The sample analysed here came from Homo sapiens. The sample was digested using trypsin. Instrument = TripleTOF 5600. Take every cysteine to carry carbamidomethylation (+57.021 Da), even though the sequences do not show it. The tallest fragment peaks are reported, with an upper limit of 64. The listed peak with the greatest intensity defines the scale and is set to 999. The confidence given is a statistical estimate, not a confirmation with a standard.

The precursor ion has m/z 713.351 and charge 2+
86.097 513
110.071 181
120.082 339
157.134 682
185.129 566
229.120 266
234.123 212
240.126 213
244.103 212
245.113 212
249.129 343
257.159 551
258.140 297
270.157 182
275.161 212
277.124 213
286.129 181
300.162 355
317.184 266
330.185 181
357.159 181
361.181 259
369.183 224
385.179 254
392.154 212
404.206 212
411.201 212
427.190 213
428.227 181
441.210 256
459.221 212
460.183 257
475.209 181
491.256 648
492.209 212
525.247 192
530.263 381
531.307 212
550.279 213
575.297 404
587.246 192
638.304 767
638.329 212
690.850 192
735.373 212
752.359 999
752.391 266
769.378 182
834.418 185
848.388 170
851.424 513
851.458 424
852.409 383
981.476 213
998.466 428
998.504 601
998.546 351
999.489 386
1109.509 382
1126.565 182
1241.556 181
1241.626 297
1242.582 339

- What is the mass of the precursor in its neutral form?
  1424.687 Da, the result of (m/z minus 1.00728) times 2.

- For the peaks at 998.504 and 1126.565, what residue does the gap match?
  The two peaks differ by 128.061; this matches glutamine (Q), residue mass 128.059.

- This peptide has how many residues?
  Residue count: 12.

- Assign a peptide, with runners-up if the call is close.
  ALDQFVNFSEQK
Assignment confidence: 0.99

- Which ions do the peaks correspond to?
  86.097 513 imm(L/I)
110.071 181 n/a
120.082 339 imm(F)
157.134 682 a2
185.129 566 b2
229.120 266 n/a
234.123 212 n/a
240.126 213 n/a
244.103 212 n/a
245.113 212 n/a
249.129 343 n/a
257.159 551 y2-H2O
258.140 297 n/a
270.157 182 n/a
275.161 212 n/a
277.124 213 n/a
286.129 181 n/a
300.162 355 n/a
317.184 266 n/a
330.185 181 n/a
357.159 181 n/a
361.181 259 n/a
369.183 224 n/a
385.179 254 n/a
392.154 212 n/a
404.206 212 y3
411.201 212 n/a
427.190 213 n/a
428.227 181 n/a
441.210 256 n/a
459.221 212 n/a
460.183 257 n/a
475.209 181 n/a
491.256 648 n/a
492.209 212 int FSEQ
525.247 192 n/a
530.263 381 n/a
531.307 212 n/a
550.279 213 n/a
575.297 404 n/a
587.246 192 n/a
638.304 767 y5
638.329 212 n/a
690.850 192 n/a
735.373 212 n/a
752.359 999 y6
752.391 266 n/a
769.378 182 n/a
834.418 185 n/a
848.388 170 n/a
851.424 513 y7
851.458 424 n/a
852.409 383 n/a
981.476 213 y8-NH3
998.466 428 n/a
998.504 601 y8
998.546 351 n/a
999.489 386 n/a
1109.509 382 y9-NH3
1126.565 182 y9
1241.556 181 y10
1241.626 297 n/a
1242.582 339 n/a

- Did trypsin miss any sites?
  No missed sites.